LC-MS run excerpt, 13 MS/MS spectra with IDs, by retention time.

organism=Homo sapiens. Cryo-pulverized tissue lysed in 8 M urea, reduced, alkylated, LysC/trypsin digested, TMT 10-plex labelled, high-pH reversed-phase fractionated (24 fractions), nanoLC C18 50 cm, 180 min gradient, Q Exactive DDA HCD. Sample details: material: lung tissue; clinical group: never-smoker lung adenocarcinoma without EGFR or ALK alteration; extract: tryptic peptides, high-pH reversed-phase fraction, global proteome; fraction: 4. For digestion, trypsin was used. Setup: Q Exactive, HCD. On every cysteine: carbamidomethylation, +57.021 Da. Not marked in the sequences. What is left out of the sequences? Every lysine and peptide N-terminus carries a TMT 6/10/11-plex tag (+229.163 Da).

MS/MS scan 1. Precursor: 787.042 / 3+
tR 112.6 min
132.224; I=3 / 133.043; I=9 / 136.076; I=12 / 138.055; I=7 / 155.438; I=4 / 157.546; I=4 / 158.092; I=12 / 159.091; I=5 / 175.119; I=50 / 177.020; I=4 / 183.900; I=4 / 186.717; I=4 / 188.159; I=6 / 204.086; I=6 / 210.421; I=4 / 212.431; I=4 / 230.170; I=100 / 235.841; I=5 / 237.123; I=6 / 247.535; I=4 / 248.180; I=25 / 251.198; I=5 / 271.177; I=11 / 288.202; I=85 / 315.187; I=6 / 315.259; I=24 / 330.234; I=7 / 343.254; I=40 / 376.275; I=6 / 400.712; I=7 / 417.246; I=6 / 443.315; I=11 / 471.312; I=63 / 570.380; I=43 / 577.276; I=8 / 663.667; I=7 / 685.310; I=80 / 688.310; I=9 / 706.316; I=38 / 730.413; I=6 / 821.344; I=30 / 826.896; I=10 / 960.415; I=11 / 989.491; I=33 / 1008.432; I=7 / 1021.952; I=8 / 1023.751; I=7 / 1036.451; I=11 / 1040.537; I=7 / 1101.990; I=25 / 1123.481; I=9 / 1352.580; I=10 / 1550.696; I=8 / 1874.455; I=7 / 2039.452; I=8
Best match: LQVCGSDGATYRDECELR via the M+1 peak
Certainty: near certain, 99%
Modifications: only the fixed ones
Species: Homo sapiens
Explained peaks:
133.04 imm. C(cam)
136.08 imm. Y
158.09 y1-NH3
175.12 y1
230.17 cleaved tag
271.18 y2-NH3
288.20 y2
315.26 a1
343.25 b1
417.25 y3
443.32 a2
471.31 b2
570.38 b3
577.28 y4
685.31 y11 2+
688.31 y5-H2O
706.32 y5
730.41 b4
821.34 y6
826.90 b13 2+
960.42 y7-NH3
989.49 b7
1008.43 y17 2+
1123.48 y8-NH3
1352.58 y11-NH3

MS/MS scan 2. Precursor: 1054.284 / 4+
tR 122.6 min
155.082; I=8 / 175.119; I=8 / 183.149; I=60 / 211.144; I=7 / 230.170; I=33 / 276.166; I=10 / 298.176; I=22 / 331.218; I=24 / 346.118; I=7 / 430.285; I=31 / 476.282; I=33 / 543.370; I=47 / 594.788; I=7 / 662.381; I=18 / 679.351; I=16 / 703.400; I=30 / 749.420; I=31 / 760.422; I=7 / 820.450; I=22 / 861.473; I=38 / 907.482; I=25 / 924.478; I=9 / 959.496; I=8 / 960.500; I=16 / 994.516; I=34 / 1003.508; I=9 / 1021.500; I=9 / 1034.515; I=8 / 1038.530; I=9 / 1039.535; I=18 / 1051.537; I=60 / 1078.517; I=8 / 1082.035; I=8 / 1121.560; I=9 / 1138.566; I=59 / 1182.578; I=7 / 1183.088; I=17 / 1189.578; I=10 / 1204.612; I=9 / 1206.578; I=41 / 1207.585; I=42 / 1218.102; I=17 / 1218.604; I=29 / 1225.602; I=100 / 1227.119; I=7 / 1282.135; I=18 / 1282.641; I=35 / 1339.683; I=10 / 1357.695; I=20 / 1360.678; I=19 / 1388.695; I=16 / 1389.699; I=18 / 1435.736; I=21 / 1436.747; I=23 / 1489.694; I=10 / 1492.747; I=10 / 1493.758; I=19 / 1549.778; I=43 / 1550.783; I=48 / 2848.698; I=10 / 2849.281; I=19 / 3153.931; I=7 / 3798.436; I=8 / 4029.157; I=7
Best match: TVLCGTCGQPADKASASGSGAQVGGPISSGSSASSVTVTR via the M+3 peak
Certainty: near certain, 99%
Modifications: only the fixed ones
Species: Homo sapiens
Explained peaks:
155.08 int(GP)
175.12 y1
183.15 int(PI-CO)
211.14 int(PI)
230.17 cleaved tag
276.17 y2
298.18 int(PIS)
331.22 b1
346.12 int(CGQ)
430.29 b2
476.28 y4
543.37 b3
662.38 y6
703.40 b4
749.42 y7
760.42 b5
820.45 y8
861.47 b6
907.48 y9
924.48 y20 2+
959.50 b14 2+
994.52 y10
1021.50 b7
1034.52 y11-NH3
1038.53 b16 2+
1051.54 y11
1078.52 b8
1138.57 y12
1182.58 b20 2+
1183.09 y27 2+
1206.58 b9
1207.59 y13-H2O
1218.10 b21 2+
1218.60 b21 2+ 13C
1225.60 y13
1282.14 b22 2+
1282.64 b22 2+ 13C
1388.70 b25 2+
1435.74 y15
1436.75 y15 13C
1489.69 b12
1492.75 y16
1493.76 b27 2+
1549.78 y17
1550.78 y17 13C

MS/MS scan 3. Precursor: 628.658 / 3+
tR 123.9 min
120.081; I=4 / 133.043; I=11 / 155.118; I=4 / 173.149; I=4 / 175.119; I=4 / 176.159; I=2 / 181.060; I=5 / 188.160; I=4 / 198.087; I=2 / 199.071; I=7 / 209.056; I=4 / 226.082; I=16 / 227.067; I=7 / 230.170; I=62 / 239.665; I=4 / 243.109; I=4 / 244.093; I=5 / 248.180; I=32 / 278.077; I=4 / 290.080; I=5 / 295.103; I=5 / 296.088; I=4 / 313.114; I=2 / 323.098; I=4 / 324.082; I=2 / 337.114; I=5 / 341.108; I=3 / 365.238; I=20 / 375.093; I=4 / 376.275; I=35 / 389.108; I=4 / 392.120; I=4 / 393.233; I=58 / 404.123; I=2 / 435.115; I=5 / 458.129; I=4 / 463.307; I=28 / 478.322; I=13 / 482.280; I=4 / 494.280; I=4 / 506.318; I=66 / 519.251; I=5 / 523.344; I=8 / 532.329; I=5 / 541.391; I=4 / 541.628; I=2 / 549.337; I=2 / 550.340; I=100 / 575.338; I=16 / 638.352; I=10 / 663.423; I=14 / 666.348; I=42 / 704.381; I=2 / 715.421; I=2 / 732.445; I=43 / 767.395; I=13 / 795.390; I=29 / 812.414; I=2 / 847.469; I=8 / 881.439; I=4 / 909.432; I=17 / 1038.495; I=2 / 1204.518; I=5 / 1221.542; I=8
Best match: YICENQDS(-18.01)ISSK
Certainty: very likely, 85%
Modifications: dehydration on S8
Species: Homo sapiens
Explained peaks:
133.04 imm. C(cam)
226.08 int(EN-H2O)
230.17 cleaved tag
243.11 int(NQ)
244.09 int(EN)
290.08 int(CE)
295.10 int(QDS(-18.01)-H2O)
313.11 int(QDS(-18.01))
365.24 a1
376.28 y1
393.23 b1
404.12 int(CEN)
463.31 y2
478.32 a2
506.32 b2
532.33 y3-H2O
550.34 y3
638.35 a3
663.42 y4
666.35 b3
715.42 y5-NH3
732.45 y5
767.40 a4
795.39 b4
847.47 y6
881.44 a5
909.43 b5
1204.52 b8-NH3
1221.54 b8

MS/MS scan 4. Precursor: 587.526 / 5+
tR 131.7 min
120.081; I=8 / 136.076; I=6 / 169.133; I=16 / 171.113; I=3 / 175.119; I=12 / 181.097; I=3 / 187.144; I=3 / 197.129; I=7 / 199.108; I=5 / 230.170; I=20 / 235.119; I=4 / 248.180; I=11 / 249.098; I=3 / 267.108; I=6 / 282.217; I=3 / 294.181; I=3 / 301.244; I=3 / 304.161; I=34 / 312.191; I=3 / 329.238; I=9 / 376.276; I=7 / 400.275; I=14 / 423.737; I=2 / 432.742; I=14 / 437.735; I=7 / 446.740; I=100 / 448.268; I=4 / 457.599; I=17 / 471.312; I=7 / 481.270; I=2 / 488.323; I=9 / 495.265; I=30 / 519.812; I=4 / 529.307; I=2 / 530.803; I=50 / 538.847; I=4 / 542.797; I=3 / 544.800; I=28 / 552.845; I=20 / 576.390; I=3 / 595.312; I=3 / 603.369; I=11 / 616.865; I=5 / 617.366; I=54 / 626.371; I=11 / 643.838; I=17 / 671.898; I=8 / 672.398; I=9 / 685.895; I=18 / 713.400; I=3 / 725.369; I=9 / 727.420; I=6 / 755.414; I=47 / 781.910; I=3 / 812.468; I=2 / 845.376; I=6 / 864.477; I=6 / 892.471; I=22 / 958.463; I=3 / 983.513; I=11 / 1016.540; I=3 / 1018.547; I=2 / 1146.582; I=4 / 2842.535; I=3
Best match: VAAFKEEHIYPTIIGTERDER via the M+1 peak
Certainty: near certain, 99%
Modifications: only the fixed ones
Species: Homo sapiens
Explained peaks:
120.08 imm. F
136.08 imm. Y
175.12 y1
230.17 cleaved tag
294.18 int(PTI-H2O)
301.24 a1
304.16 y2
312.19 int(PTI)
329.24 b1
400.28 b2
457.60 b8 3+
471.31 b3
488.32 b5 2+
552.85 b6 2+
595.31 y10 2+
617.37 b7 2+
643.84 y11 2+
685.90 b8 2+
725.37 y12 2+
781.91 y13 2+
845.38 y7-NH3
958.46 y8-NH3

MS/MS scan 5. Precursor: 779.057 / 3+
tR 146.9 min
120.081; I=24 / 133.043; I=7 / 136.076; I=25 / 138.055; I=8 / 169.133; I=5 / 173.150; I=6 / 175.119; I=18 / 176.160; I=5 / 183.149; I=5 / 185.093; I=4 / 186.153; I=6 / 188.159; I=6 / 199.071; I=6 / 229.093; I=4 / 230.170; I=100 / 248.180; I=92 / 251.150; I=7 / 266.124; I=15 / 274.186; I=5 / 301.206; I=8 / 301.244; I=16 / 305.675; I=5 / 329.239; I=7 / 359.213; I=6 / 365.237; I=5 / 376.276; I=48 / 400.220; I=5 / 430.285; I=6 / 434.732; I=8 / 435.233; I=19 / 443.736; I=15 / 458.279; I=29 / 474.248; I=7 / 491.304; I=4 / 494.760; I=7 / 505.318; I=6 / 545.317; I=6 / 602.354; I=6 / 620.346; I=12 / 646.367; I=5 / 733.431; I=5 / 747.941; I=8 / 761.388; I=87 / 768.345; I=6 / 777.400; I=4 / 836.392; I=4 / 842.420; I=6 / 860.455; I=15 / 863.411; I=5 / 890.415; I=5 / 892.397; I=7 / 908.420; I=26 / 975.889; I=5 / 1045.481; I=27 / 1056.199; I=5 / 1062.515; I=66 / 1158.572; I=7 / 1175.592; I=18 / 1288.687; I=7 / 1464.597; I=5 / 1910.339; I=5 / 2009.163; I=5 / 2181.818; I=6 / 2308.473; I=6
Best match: VESTDVSDLLHQYREANQ via the M+2 peak
Certainty: near certain, 99%
Modifications: only the fixed ones
Species: Homo sapiens
Explained peaks:
136.08 imm. Y
230.17 cleaved tag
301.24 a1
329.24 b1
430.29 a2
458.28 b2
545.32 b3
646.37 b4
761.39 b5
777.40 b12 2+
860.46 b6
890.42 y7-H2O
908.42 y7
1045.48 y8
1062.52 b8
1158.57 y9
1175.59 b9
1288.69 b10

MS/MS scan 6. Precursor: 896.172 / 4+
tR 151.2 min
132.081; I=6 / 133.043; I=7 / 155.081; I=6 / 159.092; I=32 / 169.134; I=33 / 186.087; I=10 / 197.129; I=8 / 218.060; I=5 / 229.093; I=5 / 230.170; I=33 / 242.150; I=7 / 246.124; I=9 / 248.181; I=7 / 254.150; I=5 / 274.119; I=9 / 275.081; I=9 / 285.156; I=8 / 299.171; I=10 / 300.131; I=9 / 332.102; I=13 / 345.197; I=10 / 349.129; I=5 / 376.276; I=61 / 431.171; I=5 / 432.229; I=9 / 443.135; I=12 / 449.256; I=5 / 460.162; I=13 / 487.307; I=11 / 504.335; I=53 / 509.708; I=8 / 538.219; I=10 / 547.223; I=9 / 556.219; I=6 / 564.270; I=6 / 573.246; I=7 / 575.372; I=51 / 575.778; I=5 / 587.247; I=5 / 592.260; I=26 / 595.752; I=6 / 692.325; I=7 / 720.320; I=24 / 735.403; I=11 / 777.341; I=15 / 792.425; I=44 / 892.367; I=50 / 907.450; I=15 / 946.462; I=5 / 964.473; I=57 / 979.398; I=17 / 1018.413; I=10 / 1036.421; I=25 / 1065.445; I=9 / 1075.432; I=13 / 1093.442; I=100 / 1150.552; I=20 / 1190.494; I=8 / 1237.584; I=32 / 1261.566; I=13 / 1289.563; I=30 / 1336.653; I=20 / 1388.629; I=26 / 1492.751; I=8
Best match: DSCQGDSGGPVVCNGQLQGVVSWGDGCAQK via the M+1 peak
Certainty: very likely, 90%
Other contenders: DSCQGDSGGPVVCN(+0.98)GQLQGVVSWGDGCAQK - long shot, 10%
The extra dalton could be deamidation or an isotope peak.
Modifications: only the fixed ones
Species: Homo sapiens
Explained peaks, taking the likeliest candidate:
133.04 imm. C(cam)
155.08 int(GP)
159.09 imm. W
169.13 int(PV-CO)
186.09 int(QG)
197.13 int(PV)
218.06 int(GC)
230.17 cleaved tag
242.15 int(QL)
246.12 int(SW-CO)
254.15 int(GPV)
274.12 int(SW)
275.08 int(CN)
285.16 int(QGV)
299.17 int(GQL)
300.13 int(NGQ)
332.10 int(CNG)
345.20 b1
376.28 y1
431.17 int(VCNG)
432.23 b2
460.16 int(CNGQ)
487.31 y2-NH3
504.34 y2
564.27 a3
575.37 y3
575.78 y8 2+
592.26 b3
692.33 a4
720.32 b4
735.40 y4
777.34 b5
792.43 y5
892.37 b6
907.45 y6
946.46 y7-H2O
964.47 y7
979.40 b7
1018.41 b8-H2O
1036.42 b8
1065.45 a9
1075.43 b9-H2O
1093.44 b9
1150.55 y8
1190.49 b10
1237.58 y9
1261.57 a11
1289.56 b11
1336.65 y10
1388.63 b12
1492.75 y12

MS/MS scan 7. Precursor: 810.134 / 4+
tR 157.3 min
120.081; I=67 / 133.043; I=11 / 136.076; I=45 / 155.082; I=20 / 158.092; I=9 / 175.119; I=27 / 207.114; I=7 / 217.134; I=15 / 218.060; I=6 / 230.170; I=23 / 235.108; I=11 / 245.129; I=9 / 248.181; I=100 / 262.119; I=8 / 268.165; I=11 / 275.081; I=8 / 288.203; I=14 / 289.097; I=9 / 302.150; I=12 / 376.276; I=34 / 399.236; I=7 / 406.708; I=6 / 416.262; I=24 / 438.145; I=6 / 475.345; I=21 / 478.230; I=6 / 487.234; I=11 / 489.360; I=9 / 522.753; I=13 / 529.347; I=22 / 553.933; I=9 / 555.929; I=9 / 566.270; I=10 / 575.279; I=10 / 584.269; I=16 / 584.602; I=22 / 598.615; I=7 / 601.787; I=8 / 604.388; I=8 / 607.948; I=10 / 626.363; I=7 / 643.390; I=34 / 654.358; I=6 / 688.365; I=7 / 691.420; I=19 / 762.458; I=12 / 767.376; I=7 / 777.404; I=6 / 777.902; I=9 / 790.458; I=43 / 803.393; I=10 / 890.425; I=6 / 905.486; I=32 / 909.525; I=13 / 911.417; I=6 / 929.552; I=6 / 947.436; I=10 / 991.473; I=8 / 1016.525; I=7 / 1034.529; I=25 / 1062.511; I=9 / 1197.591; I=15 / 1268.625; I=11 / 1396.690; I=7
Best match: FPGLCNYVFSEHCGAAYEDFNIQLR via the M+1 peak
Certainty: very likely, 85%
Modifications: only the fixed ones
Species: Homo sapiens
Explained peaks:
120.08 imm. F
133.04 imm. C(cam)
136.08 imm. Y
158.09 y1-NH3
175.12 y1
230.17 cleaved tag
268.17 int(PGL)
288.20 y2
289.10 int(CGA)
399.24 y3-NH3
416.26 y3
438.15 int(CNY)
529.35 y4
626.36 y5-NH3
643.39 y5
790.46 y6
905.49 y7
1016.53 y8-H2O
1034.53 y8
1197.59 y9
1268.63 y10
1396.69 y12

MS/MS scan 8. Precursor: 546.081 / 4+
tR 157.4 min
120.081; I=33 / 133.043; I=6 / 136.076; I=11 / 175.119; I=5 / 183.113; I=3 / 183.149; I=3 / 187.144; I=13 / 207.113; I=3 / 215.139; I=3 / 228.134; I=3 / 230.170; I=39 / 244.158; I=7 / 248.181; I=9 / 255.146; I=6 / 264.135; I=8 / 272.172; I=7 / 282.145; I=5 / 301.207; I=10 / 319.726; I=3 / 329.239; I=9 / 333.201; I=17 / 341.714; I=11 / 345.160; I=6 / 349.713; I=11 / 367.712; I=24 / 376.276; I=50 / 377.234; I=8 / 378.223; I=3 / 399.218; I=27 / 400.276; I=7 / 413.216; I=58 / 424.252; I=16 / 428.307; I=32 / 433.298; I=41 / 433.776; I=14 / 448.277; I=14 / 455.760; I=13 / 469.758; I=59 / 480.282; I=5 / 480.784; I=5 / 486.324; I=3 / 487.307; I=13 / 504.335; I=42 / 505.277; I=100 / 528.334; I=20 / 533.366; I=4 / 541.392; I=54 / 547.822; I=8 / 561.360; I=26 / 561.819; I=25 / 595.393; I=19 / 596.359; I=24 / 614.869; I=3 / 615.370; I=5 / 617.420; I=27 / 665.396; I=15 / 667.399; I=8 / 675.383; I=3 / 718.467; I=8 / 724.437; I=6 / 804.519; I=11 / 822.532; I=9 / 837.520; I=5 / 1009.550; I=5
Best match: AVQHCLALLNLTLQK via the M+1 peak
Certainty: near certain, 99%
Modifications: only the fixed ones
Species: Homo sapiens
Explained peaks:
133.04 imm. C(cam)
187.14 int(LT-CO)
215.14 int(LT)
228.13 int(VQ)
230.17 cleaved tag
244.16 y2-NH3 2+
301.21 b1
333.20 b4 2+
345.16 int(CLA)
376.28 y1
400.28 b2
413.22 b5 2+
469.76 b6 2+
486.32 y2-H2O
487.31 y2-NH3
504.34 y2
505.28 b7 2+
528.33 b3
561.82 b8 2+
617.42 y3
665.40 b4
675.38 b10 2+
718.47 y4
1009.55 b7

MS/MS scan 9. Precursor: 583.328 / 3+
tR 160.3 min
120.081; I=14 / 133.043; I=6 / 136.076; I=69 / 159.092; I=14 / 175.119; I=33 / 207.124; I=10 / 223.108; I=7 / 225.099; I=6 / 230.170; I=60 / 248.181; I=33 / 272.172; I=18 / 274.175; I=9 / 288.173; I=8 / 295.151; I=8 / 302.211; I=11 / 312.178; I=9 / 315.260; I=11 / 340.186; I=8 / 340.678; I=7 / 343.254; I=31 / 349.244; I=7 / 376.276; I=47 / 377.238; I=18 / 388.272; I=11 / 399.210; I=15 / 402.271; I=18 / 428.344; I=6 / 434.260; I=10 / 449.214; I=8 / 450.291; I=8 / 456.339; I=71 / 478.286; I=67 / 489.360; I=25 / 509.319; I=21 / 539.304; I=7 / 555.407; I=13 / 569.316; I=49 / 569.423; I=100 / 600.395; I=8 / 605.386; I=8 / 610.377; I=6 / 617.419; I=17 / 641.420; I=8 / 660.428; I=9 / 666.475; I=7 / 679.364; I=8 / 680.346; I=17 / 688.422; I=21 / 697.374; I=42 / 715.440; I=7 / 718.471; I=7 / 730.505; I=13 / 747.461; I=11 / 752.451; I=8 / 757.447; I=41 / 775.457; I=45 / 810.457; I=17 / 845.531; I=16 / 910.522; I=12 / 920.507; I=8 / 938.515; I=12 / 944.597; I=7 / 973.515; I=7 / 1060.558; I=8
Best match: FTPLSYIQGLSHR
Certainty: near certain, 99%
Modifications: only the fixed ones
Species: Homo sapiens
Explained peaks:
120.08 imm. F
136.08 imm. Y
175.12 y1
225.10 int(SH)
230.17 cleaved tag
295.15 y2-NH3
312.18 y2
340.19 y6-H2O 2+
340.68 y6-NH3 2+
349.24 a1
377.24 b1
399.21 y3
450.29 a2
478.29 b2
569.32 y5
660.43 a4
679.36 y6-H2O
680.35 y6-NH3
688.42 b4
697.37 y6
747.46 a5
757.45 b5-H2O
775.46 b5
810.46 y7
910.52 a6
920.51 b6-H2O
938.52 b6
973.52 y8
1060.56 y9

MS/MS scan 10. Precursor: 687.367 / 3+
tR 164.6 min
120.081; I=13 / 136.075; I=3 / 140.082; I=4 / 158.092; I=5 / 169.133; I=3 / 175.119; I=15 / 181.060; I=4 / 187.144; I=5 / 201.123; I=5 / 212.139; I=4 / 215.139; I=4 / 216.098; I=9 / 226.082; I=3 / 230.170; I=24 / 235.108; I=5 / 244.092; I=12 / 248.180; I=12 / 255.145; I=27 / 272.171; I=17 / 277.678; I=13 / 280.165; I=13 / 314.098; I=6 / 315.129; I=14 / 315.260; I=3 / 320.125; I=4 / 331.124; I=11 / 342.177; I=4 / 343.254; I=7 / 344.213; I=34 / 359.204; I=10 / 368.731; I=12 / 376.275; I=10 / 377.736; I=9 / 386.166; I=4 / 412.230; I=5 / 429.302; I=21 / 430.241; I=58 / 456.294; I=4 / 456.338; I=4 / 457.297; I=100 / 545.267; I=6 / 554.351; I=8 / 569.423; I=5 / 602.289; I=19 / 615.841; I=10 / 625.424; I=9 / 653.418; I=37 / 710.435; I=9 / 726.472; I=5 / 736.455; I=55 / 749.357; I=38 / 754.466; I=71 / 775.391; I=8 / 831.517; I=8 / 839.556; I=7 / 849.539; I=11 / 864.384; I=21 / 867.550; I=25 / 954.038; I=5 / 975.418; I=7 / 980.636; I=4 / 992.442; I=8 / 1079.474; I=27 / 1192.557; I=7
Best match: NLPVTIISQDFGDASPR via the M+1 peak
Certainty: very likely, 90%
Modifications: only the fixed ones
Species: Homo sapiens
Explained peaks:
120.08 imm. F
158.09 y1-NH3
175.12 y1
187.14 int(TI-CO)
201.12 int(VT)
215.14 int(TI)
216.10 int(SQ)
230.17 cleaved tag
244.09 int(QD)
255.15 y2-NH3
272.17 y2
320.13 int(DFG)
331.12 int(SQD)
342.18 y3-NH3
344.21 b1
359.20 y3
412.23 y4-H2O
429.30 a2
430.24 y4
457.30 b2
545.27 y5
554.35 b3
602.29 y6
625.42 a4
653.42 b4
726.47 a5
736.46 b5-H2O
749.36 y7
754.47 b5
839.56 a6
849.54 b6-H2O
864.38 y8
867.55 b6
975.42 y9-NH3
980.64 b7
992.44 y9
1079.47 y10
1192.56 y11

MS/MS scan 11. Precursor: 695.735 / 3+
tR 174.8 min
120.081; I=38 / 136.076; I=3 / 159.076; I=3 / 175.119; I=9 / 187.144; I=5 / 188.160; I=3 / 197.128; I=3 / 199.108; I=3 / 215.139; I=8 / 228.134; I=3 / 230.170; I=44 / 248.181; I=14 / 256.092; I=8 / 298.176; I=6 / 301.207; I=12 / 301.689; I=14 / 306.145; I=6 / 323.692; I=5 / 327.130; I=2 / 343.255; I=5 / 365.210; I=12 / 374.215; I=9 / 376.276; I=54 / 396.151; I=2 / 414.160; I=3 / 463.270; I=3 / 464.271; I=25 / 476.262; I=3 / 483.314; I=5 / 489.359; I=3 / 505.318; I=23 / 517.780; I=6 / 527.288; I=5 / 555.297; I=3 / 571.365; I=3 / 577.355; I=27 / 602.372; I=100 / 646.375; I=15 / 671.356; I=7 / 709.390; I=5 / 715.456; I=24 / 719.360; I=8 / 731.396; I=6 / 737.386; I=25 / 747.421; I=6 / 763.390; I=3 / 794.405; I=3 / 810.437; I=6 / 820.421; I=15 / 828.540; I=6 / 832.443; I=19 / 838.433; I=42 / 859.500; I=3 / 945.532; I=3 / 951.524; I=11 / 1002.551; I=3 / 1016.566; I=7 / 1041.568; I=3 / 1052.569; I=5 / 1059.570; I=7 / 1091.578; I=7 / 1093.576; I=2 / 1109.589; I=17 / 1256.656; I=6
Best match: AYLCTITGFILPEK via the M+1 peak
Certainty: near certain, 99%
Modifications: only the fixed ones
Species: Homo sapiens
Explained peaks:
120.08 imm. F
136.08 imm. Y
159.08 int(TG)
187.14 int(TI-CO)
197.13 int(TI-H2O)
215.14 int(TI)
230.17 cleaved tag
301.21 b1
301.69 y3 2+
306.15 int(TGF)
376.28 y1
464.27 b2
505.32 y2
577.36 b3
602.37 y3
709.39 a4
715.46 y4
737.39 b4
810.44 a5
820.42 b5-H2O
828.54 y5
838.43 b5
951.52 b6
1052.57 b7
1091.58 b8-H2O
1109.59 b8
1256.66 b9

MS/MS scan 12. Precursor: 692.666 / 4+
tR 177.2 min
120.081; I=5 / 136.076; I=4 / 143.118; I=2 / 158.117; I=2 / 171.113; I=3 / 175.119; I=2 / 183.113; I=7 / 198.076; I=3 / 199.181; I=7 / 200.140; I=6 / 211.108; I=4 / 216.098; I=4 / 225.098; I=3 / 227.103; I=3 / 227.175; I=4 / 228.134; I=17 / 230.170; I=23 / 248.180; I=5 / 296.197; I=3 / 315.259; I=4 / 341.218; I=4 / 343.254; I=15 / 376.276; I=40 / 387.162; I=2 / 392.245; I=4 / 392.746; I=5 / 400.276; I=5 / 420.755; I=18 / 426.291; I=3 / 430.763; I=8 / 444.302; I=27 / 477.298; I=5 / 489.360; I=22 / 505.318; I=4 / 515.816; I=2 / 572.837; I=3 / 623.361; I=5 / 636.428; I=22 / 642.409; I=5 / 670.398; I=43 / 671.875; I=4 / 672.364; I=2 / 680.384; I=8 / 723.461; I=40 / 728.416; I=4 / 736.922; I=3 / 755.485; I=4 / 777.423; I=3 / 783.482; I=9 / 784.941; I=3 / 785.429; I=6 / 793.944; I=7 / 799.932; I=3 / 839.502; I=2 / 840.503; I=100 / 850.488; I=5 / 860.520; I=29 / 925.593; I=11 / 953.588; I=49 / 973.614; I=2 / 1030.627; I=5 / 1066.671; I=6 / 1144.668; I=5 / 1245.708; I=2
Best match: LTPELGLILNLNTNGLHSFLK via the M+2 peak
Certainty: near certain, 99%
Modifications: only the fixed ones
Species: Homo sapiens
Explained peaks:
120.08 imm. F
143.12 int(LG-CO)
171.11 int(LG)
199.18 int(LI-CO)
200.14 int(LN-CO)
216.10 int(NT)
225.10 int(HS)
227.10 int(PE)
227.18 int(LI)
228.13 int(LN)
230.17 cleaved tag
315.26 a1
341.22 int(ILN)
343.25 b1
376.28 y1
387.16 int(NTNG)
426.29 b2-H2O
430.76 y5 2+
444.30 b2
489.36 y2
515.82 y7 2+
572.84 y8 2+
623.36 y9 2+
636.43 y3
670.40 b4
671.88 y10-NH3 2+
680.38 y10 2+
723.46 y4
728.42 y11-NH3 2+
736.92 y11 2+
755.49 a5
783.48 b5
784.94 y12-H2O 2+
785.43 y12-NH3 2+
793.94 y12 2+
840.50 b6
850.49 y13 2+
860.52 y5
925.59 a7
953.59 b7
1030.63 y7
1066.67 b8
1144.67 y8
1245.71 y9

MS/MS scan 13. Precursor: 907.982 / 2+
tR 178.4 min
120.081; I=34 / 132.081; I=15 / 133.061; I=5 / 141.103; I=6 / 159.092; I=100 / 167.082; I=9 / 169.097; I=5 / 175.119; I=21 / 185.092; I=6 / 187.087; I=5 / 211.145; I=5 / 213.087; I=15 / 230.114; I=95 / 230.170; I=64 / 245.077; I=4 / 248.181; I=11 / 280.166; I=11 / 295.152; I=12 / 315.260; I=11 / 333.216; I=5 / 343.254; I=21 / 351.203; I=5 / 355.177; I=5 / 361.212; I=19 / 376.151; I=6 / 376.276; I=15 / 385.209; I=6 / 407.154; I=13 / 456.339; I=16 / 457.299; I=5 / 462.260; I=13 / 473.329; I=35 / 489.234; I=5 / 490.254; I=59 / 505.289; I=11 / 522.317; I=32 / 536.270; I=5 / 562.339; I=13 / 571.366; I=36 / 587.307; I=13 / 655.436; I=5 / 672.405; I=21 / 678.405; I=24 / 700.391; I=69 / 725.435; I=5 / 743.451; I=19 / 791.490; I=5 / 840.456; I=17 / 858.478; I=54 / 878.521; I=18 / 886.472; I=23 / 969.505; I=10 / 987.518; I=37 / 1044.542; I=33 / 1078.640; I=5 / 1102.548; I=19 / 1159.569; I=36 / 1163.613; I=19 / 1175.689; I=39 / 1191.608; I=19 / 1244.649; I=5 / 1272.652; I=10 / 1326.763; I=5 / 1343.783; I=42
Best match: ILDTADEN(+0.98)GLLSLPN
Certainty: near certain, 99%
Modifications: deamidation on N8
Species: Homo sapiens
Explained peaks:
133.06 y1
213.09 y2-NH3
230.11 y2
230.17 cleaved tag
315.26 a1
343.25 b1
456.34 b2
571.37 b3
725.44 b5-H2O
743.45 b5
858.48 b6
969.51 b7-H2O
987.52 b7
1102.55 b8
1159.57 b9
1272.65 b10